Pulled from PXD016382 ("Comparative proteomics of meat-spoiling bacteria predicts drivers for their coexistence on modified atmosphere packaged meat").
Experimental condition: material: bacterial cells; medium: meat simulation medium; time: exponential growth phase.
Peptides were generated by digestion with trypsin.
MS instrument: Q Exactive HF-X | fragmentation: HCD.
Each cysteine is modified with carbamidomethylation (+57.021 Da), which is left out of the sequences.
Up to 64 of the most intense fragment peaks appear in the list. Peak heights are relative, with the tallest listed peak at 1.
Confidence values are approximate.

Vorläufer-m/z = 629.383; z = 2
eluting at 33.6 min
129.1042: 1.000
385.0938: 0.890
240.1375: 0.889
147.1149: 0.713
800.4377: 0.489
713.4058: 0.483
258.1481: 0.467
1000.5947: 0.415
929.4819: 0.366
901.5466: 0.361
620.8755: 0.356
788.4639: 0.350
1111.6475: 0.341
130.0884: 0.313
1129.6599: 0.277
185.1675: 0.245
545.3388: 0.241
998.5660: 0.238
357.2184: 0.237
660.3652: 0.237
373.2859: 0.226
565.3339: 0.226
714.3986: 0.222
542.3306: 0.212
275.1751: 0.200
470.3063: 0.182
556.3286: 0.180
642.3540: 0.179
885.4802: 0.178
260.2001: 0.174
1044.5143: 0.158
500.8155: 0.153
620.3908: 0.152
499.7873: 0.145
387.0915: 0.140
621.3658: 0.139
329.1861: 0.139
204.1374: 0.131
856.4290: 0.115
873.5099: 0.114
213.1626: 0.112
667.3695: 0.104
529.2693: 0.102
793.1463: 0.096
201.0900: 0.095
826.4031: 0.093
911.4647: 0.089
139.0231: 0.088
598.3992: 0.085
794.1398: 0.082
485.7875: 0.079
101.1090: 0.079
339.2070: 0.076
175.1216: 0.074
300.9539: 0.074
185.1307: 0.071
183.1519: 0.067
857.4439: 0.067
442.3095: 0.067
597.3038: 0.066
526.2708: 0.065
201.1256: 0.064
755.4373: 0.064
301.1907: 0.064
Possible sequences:
1. KEVLKDGDLIK | firm, 99%
Monoisotopic mass: 1256.7340 Da; Bond coverage: 9 of 10; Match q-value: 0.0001; Precursor neutral mass: 1256.751 Da
Labelled peaks: 101.11 a1+, 129.10 y1-H2O+, 130.09 y1-NH3+, 147.11 y1+, 185.17 internal VL-CO, 213.16 internal VL, 240.14 b2-H2O+, 258.15 b2+, 260.20 y2+, 339.21 b3-H2O+, 357.22 b3+, 373.29 y3+, 442.31 a4+, 470.31 b4+, 499.79 b9++, 500.82 y9++, 545.34 y5+, 556.33 b10++, 565.33 y10++, 598.40 b5+, 620.88 precursor-NH3++, 642.35 y6-H2O+, 660.37 y6+, 788.46 y7+, 885.48 b8+, 901.55 y8+, 998.57 b9+, 1111.65 b10+, 1129.66 y10+